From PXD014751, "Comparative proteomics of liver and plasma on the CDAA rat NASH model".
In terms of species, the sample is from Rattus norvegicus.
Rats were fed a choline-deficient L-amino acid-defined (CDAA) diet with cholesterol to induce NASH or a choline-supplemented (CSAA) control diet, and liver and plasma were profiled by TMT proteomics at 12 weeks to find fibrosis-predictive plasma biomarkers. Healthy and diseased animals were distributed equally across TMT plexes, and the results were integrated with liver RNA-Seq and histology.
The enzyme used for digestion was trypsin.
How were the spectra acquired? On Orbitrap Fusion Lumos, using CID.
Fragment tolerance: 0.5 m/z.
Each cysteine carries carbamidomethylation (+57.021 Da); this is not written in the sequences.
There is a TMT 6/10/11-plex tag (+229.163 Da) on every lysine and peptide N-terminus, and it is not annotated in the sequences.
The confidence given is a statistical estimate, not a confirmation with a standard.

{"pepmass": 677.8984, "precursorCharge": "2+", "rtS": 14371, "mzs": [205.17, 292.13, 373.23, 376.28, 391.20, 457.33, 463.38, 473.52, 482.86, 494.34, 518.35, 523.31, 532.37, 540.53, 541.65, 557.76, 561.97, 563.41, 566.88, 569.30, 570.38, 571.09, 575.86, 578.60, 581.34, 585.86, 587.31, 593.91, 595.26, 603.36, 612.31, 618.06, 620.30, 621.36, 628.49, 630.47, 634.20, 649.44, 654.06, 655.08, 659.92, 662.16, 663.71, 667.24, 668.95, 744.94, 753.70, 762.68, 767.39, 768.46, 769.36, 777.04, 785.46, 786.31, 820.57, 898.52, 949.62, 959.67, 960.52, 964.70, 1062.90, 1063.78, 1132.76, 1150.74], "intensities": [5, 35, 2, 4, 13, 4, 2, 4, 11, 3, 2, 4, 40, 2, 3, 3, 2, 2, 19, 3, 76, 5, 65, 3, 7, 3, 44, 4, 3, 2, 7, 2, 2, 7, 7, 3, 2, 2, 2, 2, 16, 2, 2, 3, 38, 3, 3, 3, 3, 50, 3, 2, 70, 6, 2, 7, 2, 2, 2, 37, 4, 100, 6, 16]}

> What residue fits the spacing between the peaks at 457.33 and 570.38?
Gap of 113.05 observed, consistent with residue mass 113.08 for leucine or isoleucine (L/I).

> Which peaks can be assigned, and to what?
y1 +W 205.17
y2 +S 292.13
y3 +V 391.20
y5 +PV 587.31
y7 +PT 785.46
y8 +L 898.52
b2 +NL 457.33
b3 +L 570.38
b5 +PT 768.46
b7 +PV 964.70
b8 +V 1063.78
b9 +S 1150.74
y3-H2O 373.23
y5-H2O 569.30
y7-H2O 767.39
b4-H2O 649.44
b9-H2O 1132.76
precursor-H2O++ 668.95
b5 isotope 769.36
y7 isotope 786.31

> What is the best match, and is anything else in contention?
NLLPTPVVSW - very high, 99%

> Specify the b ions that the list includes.
b2, b3, b5, b7, b8 and b9.

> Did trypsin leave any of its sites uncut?
None.

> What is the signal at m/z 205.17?
m/z 205.17 = y1; the last residue (W), charge 1+.